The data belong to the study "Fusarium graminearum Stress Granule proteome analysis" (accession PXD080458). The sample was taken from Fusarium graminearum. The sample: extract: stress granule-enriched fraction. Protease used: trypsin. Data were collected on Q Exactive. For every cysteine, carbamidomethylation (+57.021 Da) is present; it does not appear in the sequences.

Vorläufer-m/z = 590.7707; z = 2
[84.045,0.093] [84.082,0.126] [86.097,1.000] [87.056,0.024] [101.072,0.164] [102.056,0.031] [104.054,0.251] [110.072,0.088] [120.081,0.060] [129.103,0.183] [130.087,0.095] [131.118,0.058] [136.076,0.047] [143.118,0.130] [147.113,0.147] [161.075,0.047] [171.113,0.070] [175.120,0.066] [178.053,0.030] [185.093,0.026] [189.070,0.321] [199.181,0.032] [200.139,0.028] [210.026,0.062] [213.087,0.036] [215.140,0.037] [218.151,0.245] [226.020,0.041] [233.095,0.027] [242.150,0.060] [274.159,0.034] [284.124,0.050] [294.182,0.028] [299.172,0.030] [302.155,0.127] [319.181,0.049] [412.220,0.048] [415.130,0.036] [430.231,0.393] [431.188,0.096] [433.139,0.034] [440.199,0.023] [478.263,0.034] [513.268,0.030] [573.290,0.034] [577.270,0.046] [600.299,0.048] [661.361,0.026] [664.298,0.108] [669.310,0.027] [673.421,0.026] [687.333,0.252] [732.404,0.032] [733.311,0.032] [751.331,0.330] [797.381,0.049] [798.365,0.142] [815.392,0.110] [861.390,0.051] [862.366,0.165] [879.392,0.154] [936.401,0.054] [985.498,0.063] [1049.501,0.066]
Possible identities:
#1 MGIQSSM[Oxidation]PDAK (confident, 99%)
PTMs: oxidation on M7 | Chemical formula: C47H81N13O18S2 | Error: +0.4 ppm | Matched intensity: 79% | Backbone bonds with an ion: 9 of 10 | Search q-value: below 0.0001 | Residues whose order the peaks leave open: P8-D9
Matched peaks: immonium Q-NH3 (84.045) | immonium K-NH3 (84.082) | immonium L/I (86.097) | immonium Q (101.072) | immonium M (104.054) | y1-H2O (129.103) | y1-NH3 (130.087) | int(GI-CO) (143.118) | y1 (147.113) | a2 (161.075) | int(GI) (171.113) | int(PD-CO) (185.093) | b2 (189.070) | y2-H2O (200.139) | int(PD) (213.087) | y2 (218.151) | int(IQ) (242.150) | a3 (274.159) | int(PDA) (284.124) | int(GIQ) (299.172) | b3 (302.155) | y4-H2O (412.220) | y4 (430.231) | y8 2+ (440.199) | y5-CH4SO (513.268) | y5 (577.270) | y6-CH4SO (600.299) | y6 (664.298) | y7-CH4SO (687.333) | y7 (751.331) | y8-CH4SO (815.392) | y8-NH3 (862.366) | y8 (879.392) | y10-CH4SO (985.498) | y10 (1049.501)